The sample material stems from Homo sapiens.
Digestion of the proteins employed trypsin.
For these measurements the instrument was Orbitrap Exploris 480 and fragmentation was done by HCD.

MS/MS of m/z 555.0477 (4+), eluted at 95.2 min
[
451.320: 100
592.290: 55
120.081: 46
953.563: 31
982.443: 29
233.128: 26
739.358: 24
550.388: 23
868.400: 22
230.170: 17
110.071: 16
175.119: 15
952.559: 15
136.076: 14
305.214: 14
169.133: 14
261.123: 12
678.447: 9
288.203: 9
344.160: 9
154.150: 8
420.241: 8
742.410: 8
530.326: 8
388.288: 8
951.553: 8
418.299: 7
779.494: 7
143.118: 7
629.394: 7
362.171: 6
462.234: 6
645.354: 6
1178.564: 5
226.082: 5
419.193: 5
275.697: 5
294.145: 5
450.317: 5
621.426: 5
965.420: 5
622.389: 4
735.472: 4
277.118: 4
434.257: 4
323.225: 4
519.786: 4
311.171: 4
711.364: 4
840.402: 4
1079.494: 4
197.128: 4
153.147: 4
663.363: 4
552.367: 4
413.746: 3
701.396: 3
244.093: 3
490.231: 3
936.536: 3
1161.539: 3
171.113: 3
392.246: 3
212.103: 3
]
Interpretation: [+304.2071]-DGDFENPVPYTGAVK[+304.2071]
Posterior probability: 99%
Modifications: a TMTpro tag on the N-terminus and a TMTpro tag on K15
Formula: C88[13C]14H155N19[15N]4O31
Theoretical neutral mass: 2216.1610 Da
Precursor mass error: +0.3 ppm
Share of listed intensity explained: 69%
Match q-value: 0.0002
From protein: Endoplasmic reticulum resident protein 29 (ERP29, P30040)
Residues: 123-137
Organism: Homo sapiens
Measured neutral mass: 2216.162 Da
Identified fragments:
* 451.320 = y1
* 550.388 = y2
* 275.697 = y2^2
* 621.426 = y3
* 678.447 = y4
* 779.494 = y5
* 420.241 = b1
* 592.290 = b3
* 739.358 = b4
* 868.400 = b5
* 982.443 = b6
* 1079.494 = b7
* 1178.564 = b8
* 965.420 = b6-17
* 1161.539 = b8-17
* 392.246 = a1
* 711.364 = a4
* 840.402 = a5
* 143.118 = int AV-28
* 169.133 = int PV-28
* 171.113 = int AV
* 197.128 = int PV
* 212.103 = int NP
* 226.082 = int EN-18
* 233.128 = int PY-28
* 244.093 = int EN
* 261.123 = int PY
* 277.118 = int FE
* 311.171 = int NPV
* 344.160 = int PYT-18
* 362.171 = int PYT
* 419.193 = int PYTG
* 490.231 = int PYTGA
* 120.081 = imm. F
* 136.076 = imm. Y
* 305.214 = intact tag